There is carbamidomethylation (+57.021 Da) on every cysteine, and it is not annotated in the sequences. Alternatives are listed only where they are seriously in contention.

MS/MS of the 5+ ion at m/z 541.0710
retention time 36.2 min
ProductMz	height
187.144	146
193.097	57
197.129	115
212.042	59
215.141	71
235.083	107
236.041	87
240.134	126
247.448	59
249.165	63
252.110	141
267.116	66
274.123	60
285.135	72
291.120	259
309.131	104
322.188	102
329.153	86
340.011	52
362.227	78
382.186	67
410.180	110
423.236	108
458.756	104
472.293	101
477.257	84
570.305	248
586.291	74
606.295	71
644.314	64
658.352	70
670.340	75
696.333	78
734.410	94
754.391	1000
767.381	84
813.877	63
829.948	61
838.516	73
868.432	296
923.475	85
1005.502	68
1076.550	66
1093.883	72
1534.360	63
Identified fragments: 322.19 [y2] | 423.24 [y3] | 570.31 [y4] | 754.39 [y6] | 868.43 [y7] | 1005.50 [y8] | 410.18 [b4] | 606.30 [b6] | 382.19 [a4] | 309.13 [int GNH]
Putative peptide: TGNHPVYTLEKAEGQAHNPSFTFR (highly likely, 90%)
Mods: none; Elemental formula: C120H177N35O37; Calculated monoisotopic mass: 2700.3045 Da; Bonds covered: 8 of 23; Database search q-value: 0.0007; Neutral mass: 2700.319 Da; Residues the ladder does not order: T1-H4, P5-V6, Y7-A16, P19-S20, F23-R24

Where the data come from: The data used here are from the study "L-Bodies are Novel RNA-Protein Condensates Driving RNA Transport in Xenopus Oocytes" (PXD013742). Taxon: Xenopus laevis. Protease: trypsin. The mass spectrometer used for acquisition was Q Exactive.